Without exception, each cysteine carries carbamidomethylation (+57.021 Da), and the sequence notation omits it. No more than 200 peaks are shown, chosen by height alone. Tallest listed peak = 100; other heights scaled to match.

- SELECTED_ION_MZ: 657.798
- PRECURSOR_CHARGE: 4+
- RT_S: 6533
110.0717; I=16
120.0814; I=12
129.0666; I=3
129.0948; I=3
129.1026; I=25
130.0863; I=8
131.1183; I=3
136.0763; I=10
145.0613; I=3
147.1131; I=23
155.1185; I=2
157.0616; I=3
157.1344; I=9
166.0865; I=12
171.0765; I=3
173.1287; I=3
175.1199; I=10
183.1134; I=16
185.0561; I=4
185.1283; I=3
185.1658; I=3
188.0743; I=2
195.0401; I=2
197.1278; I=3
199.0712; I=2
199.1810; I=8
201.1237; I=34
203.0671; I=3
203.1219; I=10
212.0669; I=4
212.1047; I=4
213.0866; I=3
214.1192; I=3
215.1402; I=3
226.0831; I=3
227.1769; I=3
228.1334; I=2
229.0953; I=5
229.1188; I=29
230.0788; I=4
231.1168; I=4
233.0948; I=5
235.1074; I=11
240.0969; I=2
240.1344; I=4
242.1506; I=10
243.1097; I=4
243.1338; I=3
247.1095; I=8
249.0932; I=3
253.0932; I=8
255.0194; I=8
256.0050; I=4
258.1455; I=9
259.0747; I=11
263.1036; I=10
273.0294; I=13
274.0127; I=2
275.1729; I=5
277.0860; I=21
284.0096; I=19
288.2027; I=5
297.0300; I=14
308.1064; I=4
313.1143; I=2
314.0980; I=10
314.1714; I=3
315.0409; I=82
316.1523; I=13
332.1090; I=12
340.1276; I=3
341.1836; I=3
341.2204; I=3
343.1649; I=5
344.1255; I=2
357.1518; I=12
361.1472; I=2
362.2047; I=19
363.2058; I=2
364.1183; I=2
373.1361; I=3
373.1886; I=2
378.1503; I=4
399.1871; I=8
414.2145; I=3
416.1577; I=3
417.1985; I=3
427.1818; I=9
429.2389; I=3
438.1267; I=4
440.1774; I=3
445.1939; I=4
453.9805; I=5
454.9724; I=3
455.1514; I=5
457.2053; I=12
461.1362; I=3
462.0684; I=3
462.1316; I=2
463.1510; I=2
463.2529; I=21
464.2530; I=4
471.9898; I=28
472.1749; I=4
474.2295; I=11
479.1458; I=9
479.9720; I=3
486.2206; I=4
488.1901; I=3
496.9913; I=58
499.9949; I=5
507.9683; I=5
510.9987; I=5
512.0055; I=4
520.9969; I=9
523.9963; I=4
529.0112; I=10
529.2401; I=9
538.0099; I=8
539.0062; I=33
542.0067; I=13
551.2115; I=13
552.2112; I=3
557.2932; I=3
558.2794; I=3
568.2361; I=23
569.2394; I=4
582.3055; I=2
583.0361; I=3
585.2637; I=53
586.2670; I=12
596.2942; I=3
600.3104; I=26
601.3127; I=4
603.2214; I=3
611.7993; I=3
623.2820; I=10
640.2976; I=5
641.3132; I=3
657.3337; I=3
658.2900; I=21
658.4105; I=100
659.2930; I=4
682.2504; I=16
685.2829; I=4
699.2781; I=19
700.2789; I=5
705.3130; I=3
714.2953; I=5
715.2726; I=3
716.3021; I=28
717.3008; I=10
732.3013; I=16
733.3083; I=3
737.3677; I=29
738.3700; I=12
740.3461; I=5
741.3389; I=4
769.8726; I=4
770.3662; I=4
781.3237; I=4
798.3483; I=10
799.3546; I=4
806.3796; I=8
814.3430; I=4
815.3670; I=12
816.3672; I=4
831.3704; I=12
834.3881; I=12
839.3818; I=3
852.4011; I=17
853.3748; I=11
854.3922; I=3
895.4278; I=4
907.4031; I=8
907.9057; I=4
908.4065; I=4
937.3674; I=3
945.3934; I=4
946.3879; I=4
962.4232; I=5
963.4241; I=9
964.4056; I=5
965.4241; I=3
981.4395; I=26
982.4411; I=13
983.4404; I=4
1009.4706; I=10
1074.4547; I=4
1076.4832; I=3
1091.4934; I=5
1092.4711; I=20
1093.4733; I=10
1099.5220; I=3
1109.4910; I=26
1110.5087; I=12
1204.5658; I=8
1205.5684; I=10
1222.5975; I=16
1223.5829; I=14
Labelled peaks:
m/z 147.1131: y(1) +K
m/z 275.1729: y(2) +Q
m/z 362.2047: y(3) +S
m/z 463.2529: y(4) +T
m/z 600.3104: y(5) +H
m/z 737.3677: y(6) +H
m/z 852.4011: y(7) +D
m/z 981.4395: y(8) +E
m/z 1109.4910: y(9) +Q
m/z 1222.5975: y(10) +L
m/z 611.7993: y(10) 2+
m/z 907.4031: y(15) 2+
m/z 229.1188: b(2) +LD
m/z 343.1649: b(3) +N
m/z 457.2053: b(4) +N
m/z 585.2637: b(5) +Q
m/z 716.3021: b(6) +M
m/z 815.3670: b(7) +V
m/z 962.4232: b(8) +M[+15.9949]
m/z 129.1026: y(1)-H2O
m/z 130.0863: y(1)-NH3
m/z 258.1455: y(2)-NH3
m/z 582.3055: y(5)-H2O
m/z 834.3881: y(7)-H2O
m/z 963.4241: y(8)-H2O
m/z 964.4056: y(8)-NH3
m/z 1091.4934: y(9)-H2O
m/z 1092.4711: y(9)-NH3
m/z 1204.5658: y(10)-H2O
m/z 1205.5684: y(10)-NH3
m/z 440.1774: b(4)-NH3
m/z 568.2361: b(5)-NH3
m/z 699.2781: b(6)-NH3
m/z 798.3483: b(7)-NH3
m/z 945.3934: b(8)-NH3
m/z 1074.4547: b(18)-H2O 2+
m/z 201.1237: a(2)
m/z 185.0561: int SD-H2O
m/z 199.1810: int IL-CO
m/z 203.0671: int SD
m/z 203.1219: int MV-CO
m/z 227.1769: int IL
m/z 229.0953: int NN
m/z 230.0788: int DN
m/z 231.1168: int MV
m/z 242.1506: int LQ
m/z 243.1097: int NQ
m/z 247.1095: int VM[+15.9949]
m/z 249.0932: int M[+15.9949]E-CO
m/z 253.0932: int DH
m/z 259.0747: int M[+15.9949]E-H2O
m/z 277.0860: int M[+15.9949]E
m/z 314.0980: int ESD-H2O
m/z 316.1523: int SDI
m/z 332.1090: int ESD
m/z 357.1518: int NNQ
m/z 364.1183: int M[+15.9949]ES
m/z 373.1361: int QED
m/z 378.1503: int MVM[+15.9949]
m/z 429.2389: int SDIL
m/z 445.1939: int ESDI
m/z 479.1458: int M[+15.9949]ESD
m/z 486.2206: int LQED
m/z 488.1901: int NNQM
m/z 110.0717: imm. H
m/z 363.2058: y(3) isotope
m/z 464.2530: y(4) isotope
m/z 569.2394: b(5)-NH3 isotope
m/z 586.2670: b(5) isotope
m/z 601.3127: y(5) isotope
m/z 700.2789: b(6)-NH3 isotope
m/z 717.3008: b(6) isotope
m/z 738.3700: y(6) isotope
m/z 799.3546: b(7)-NH3 isotope
m/z 816.3672: b(7) isotope
m/z 907.9057: y(15) 2+ isotope
m/z 908.4065: y(15) 2+ 2nd isotope
m/z 982.4411: y(8) isotope
m/z 983.4404: y(8) 2nd isotope
m/z 1093.4733: y(9)-NH3 isotope
Interpretation: LDNNQMVM[+15.9949]ESDILQEDHHTSQK (good); alternatively LDNNQM[+15.9949]VMESDILQEDHHTSQK (speculative)
Mods: oxidation on M8; Molecular formula: C106H170N32O42S2; Calculated monoisotopic mass: 2627.1592 Da; Protein: Telomere-associated protein RIF1 (RIF1, Q5UIP0); Residues: 2098-2119; Taxon: Homo sapiens; Measured neutral mass: 2627.163 Da; Residues the ladder does not order: L1-D2, E9-I12

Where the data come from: This one is from Homo sapiens. Sample details: strain: HEK293T; material: cells; method: Q Exactive, data-dependent MS/MS. The proteins had been digested by trypsin. The peptide ions were fragmented by HCD.